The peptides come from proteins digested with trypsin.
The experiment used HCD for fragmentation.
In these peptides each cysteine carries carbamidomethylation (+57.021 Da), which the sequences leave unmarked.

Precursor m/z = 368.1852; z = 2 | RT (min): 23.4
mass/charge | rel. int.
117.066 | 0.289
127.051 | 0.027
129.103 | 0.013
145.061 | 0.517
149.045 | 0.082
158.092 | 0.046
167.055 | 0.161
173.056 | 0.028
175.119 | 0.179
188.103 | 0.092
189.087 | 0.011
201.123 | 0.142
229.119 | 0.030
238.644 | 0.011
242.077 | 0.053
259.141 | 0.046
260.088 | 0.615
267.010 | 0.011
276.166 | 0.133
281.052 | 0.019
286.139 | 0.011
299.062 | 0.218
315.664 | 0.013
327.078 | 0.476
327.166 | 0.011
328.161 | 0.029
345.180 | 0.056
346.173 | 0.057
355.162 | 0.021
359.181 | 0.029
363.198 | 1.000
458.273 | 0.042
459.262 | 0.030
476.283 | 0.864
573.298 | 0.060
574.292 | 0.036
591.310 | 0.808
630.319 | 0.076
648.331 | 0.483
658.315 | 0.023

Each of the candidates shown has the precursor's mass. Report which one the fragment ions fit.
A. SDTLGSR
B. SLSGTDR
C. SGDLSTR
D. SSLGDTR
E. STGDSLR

C fits best.

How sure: 99%
Peak identities: 117.066: a2, 127.051: b2-18, 145.061: b2, 158.092: y1-17, 173.056: internal-GD, 175.119: y1, 189.087: internal-ST, 201.123: internal-LS, 229.119: internal-DL, 238.644: y4(2+), 242.077: b3-18, 259.141: y2-17, 260.088: b3, 276.166: y2, 286.139: internal-GDL, 315.664: y6-18(2+), 346.173: y3-17, 355.162: b4-18, 359.181: prec-18(2+), 363.198: y3, 458.273: y4-18, 476.283: y4, 573.298: y5-18, 591.310: y5, 630.319: y6-18, 648.331: y6